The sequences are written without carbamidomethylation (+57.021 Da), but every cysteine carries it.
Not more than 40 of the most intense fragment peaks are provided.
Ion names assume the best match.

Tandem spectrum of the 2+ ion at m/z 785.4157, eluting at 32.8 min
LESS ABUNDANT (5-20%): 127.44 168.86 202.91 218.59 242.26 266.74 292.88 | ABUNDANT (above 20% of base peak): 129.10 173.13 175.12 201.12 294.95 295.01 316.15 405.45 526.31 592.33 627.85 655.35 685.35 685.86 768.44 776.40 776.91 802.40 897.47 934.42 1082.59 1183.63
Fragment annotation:
y1 +R: 175.12
y4 +LTH: 526.31
y5 +E: 655.35
y6 +I: 768.44
y7 +E: 897.47
y9 +GK: 1082.59
y10 +T: 1183.63
y10(2+): 592.33
y11(2+) +A: 627.85
y12(2+) +D: 685.35
b2 +TV: 201.12
b3 +D: 316.15
b8: 802.40
a2: 173.13
prec-H2O(2+): 776.40
prec-NH3(2+): 776.91
Possible identities: {"TVDATGKEIELTHR": 0.99}
Molecular formula: C66H112N20O24
Error: +0.6 ppm
Explained intensity: 71%
Bond coverage: 9 of 13
Protein: U4/U6 small nuclear ribonucleoprotein Prp3 (PRPF3, O43395)
Protein positions: 264-277
Taxon: Homo sapiens
Neutral mass: 1568.817 Da
Stretches of unproven order: T1-V2, G6-K7, L11-H13

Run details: The sample derives from Homo sapiens. Digested with trypsin. Dissociation method: HCD.